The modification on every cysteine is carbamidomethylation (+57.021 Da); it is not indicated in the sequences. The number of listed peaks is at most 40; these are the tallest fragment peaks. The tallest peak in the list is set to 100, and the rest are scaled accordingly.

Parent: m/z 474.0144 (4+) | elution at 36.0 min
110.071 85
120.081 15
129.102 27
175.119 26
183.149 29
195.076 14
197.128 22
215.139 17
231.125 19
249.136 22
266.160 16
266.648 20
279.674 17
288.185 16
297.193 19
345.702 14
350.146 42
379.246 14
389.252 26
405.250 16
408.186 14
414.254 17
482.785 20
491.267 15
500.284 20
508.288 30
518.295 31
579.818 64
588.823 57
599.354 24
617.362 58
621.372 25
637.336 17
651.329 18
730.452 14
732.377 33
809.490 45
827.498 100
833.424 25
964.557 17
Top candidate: KHLEINPD(-18.01)HPIVETLR (very likely)
Modified residues: dehydration on D8; Chemical formula: C85H137N25O24; Error: +0.9 ppm; Cleavages seen: 12 of 15; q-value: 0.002; Protein match: Heat shock protein HSP 90-beta (Hsp90ab1, P11499); Location: 624-639; Residues whose order the peaks leave open: K1-H2, P7-D8, T14-L15
Fragment matches: 110.071 is Imm-H, 175.119 is y1, 195.076 is internal PD(-18.01), 197.128 is internal TL-H2O, 215.139 is internal TL, 249.136 is b2-NH3, 266.160 is b2, 379.246 is b3, 389.252 is y3, 405.250 is y7-H2O²⁺, 414.254 is y7²⁺, 482.785 is y8²⁺, 491.267 is b4-NH3, 500.284 is y4-H2O, 508.288 is b4, 518.295 is y4, 579.818 is y10²⁺, 599.354 is y5-H2O, 617.362 is y5, 621.372 is b5, 730.452 is y6, 809.490 is y7-H2O, 827.498 is y7, 964.557 is y8

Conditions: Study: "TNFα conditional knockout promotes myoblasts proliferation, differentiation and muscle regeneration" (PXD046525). This one is from Mus musculus. Experimental condition: material: primary myoblasts; genotype: floxed control (Tnf flox); time: 2 days differentiation; extract: cytoplasmic protein fraction. enzyme=trypsin. The spectra come from Orbitrap Exploris 480, and fragmentation was by HCD.